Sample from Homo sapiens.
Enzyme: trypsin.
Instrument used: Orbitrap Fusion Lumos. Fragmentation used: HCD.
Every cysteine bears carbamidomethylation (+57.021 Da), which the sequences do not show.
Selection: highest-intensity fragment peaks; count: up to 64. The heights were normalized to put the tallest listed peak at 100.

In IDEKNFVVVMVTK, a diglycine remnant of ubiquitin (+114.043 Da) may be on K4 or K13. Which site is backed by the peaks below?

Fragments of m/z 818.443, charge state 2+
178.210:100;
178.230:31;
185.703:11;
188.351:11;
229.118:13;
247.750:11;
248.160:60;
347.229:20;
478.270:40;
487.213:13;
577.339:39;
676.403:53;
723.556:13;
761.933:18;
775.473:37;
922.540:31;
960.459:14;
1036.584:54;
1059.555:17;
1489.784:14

Site: K4. Peptide: IDEK[GG]NFVVVMVTK. Localization to K4 is in line with y2+ at 248.160, y4+ at 478.270 and y6+ at 676.403; localization to K13 is not.

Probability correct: 99%
Annotation: y2+ 248.16 | y3+ 347.23 | y4+ 478.27 | y5+ 577.34 | y6+ 676.40 | y7+ 775.47 | y8+ 922.54 | y9+ 1036.58 | b2+ 229.12 | b8+ 1059.56 | b12+ 1489.78 | int DEK[GG] 487.21